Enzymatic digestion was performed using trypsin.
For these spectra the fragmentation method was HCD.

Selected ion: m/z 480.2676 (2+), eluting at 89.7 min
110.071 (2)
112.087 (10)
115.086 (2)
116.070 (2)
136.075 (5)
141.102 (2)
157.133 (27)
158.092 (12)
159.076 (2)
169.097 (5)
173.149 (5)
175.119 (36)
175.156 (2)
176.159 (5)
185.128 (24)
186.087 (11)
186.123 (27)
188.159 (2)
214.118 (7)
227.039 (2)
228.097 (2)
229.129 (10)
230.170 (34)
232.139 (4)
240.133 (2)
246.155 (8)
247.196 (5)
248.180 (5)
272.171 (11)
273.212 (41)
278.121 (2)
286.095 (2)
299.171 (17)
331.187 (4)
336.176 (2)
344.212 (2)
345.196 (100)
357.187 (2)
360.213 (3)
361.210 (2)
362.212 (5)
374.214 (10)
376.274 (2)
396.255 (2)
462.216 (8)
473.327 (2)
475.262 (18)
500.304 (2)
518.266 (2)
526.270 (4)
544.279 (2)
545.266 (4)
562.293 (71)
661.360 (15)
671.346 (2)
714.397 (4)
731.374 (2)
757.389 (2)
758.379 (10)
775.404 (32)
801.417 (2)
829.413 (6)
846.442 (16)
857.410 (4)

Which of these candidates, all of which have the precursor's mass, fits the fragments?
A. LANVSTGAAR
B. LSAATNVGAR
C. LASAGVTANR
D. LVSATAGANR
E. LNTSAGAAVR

Candidate A: LANVSTGAAR. Counting the matched b and y ions gives 11 for A, 3 for B, 4 for C, 2 for D and 3 for E.

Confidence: almost certain, 99%
Labelled peaks:
  112.087 R-17 immonium
  157.133 a2
  158.092 y1-17
  159.076 internal TG
  175.119 y1
  185.128 b2
  186.087 internal AN
  186.123 internal NV-28
  214.118 internal NV
  229.129 y2-17
  246.155 y2
  299.171 b3
  331.187 y7^2+
  357.187 y4-17
  374.214 y4
  475.262 y5
  544.279 y6-18
  545.266 y6-17
  562.293 y6
  661.360 y7
  757.389 y8-18
  758.379 y8-17
  775.404 y8
  829.413 y9-17
  846.442 y9